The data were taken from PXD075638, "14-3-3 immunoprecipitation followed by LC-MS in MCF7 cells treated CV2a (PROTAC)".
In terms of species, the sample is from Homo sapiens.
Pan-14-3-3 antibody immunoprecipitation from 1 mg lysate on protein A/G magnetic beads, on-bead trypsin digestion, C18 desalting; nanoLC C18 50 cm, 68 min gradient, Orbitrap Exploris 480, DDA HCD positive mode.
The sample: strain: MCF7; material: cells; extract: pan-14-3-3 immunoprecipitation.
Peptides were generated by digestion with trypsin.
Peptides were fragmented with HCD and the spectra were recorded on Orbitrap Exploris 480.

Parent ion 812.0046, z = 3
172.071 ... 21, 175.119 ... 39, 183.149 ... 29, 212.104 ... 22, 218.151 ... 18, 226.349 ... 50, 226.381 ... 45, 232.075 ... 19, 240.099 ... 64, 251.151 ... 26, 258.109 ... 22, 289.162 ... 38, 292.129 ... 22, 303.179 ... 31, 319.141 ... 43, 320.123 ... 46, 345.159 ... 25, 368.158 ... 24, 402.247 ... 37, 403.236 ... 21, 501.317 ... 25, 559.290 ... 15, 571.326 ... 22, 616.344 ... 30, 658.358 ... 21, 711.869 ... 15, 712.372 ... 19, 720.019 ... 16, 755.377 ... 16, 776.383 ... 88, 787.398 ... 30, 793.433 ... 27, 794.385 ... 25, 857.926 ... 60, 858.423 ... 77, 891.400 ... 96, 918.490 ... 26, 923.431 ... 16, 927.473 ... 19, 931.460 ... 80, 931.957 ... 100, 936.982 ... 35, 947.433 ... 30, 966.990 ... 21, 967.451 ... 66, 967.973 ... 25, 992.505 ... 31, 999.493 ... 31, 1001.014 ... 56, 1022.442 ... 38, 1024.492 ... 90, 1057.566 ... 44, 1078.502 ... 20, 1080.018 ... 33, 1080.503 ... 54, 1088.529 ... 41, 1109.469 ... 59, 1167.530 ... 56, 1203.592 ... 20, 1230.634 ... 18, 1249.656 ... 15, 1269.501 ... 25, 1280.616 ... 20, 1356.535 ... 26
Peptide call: YGPIQVEC[+57.0215]MSC[+57.0215]SMDC[+57.0215]DVINR - very strong
Elemental formula: C97H156N28O35S5
Monoisotopic mass: 2432.9891 Da
Explained intensity: 26%
Source protein: Receptor-type tyrosine-protein phosphatase kappa (PTPRK, Q15262)
Peak identities:
172.071 ... 21 unassigned, 175.119 ... 39 y1, 183.149 ... 29 unassigned, 212.104 ... 22 unassigned, 218.151 ... 18 unassigned, 226.349 ... 50 unassigned, 226.381 ... 45 unassigned, 232.075 ... 19 unassigned, 240.099 ... 64 unassigned, 251.151 ... 26 unassigned, 258.109 ... 22 unassigned, 289.162 ... 38 y2, 292.129 ... 22 unassigned, 303.179 ... 31 unassigned, 319.141 ... 43 unassigned, 320.123 ... 46 unassigned, 345.159 ... 25 unassigned, 368.158 ... 24 unassigned, 402.247 ... 37 y3, 403.236 ... 21 unassigned, 501.317 ... 25 y4, 559.290 ... 15 b5, 571.326 ... 22 unassigned, 616.344 ... 30 y5, 658.358 ... 21 b6, 711.869 ... 15 unassigned, 712.372 ... 19 unassigned, 720.019 ... 16 unassigned, 755.377 ... 16 unassigned, 776.383 ... 88 y6, 787.398 ... 30 b7, 793.433 ... 27 unassigned, 794.385 ... 25 unassigned, 857.926 ... 60 unassigned, 858.423 ... 77 unassigned, 891.400 ... 96 y7, 918.490 ... 26 unassigned, 923.431 ... 16 unassigned, 927.473 ... 19 unassigned, 931.460 ... 80 unassigned, 931.957 ... 100 unassigned, 936.982 ... 35 unassigned, 947.433 ... 30 b8, 966.990 ... 21 unassigned, 967.451 ... 66 unassigned, 967.973 ... 25 unassigned, 992.505 ... 31 unassigned, 999.493 ... 31 unassigned, 1001.014 ... 56 unassigned, 1022.442 ... 38 y8, 1024.492 ... 90 unassigned, 1057.566 ... 44 unassigned, 1078.502 ... 20 unassigned, 1080.018 ... 33 unassigned, 1080.503 ... 54 unassigned, 1088.529 ... 41 unassigned, 1109.469 ... 59 y9, 1167.530 ... 56 unassigned, 1203.592 ... 20 unassigned, 1230.634 ... 18 unassigned, 1249.656 ... 15 unassigned, 1269.501 ... 25 y10, 1280.616 ... 20 unassigned, 1356.535 ... 26 y11
Looks chimeric with: AC[+57.0215]LISLGYDVENDR, 2+, precursor 812.88. Ions: 232.075 b2; 345.159 b3; 1080.503 y9; 1167.530 y10; 1280.616 y11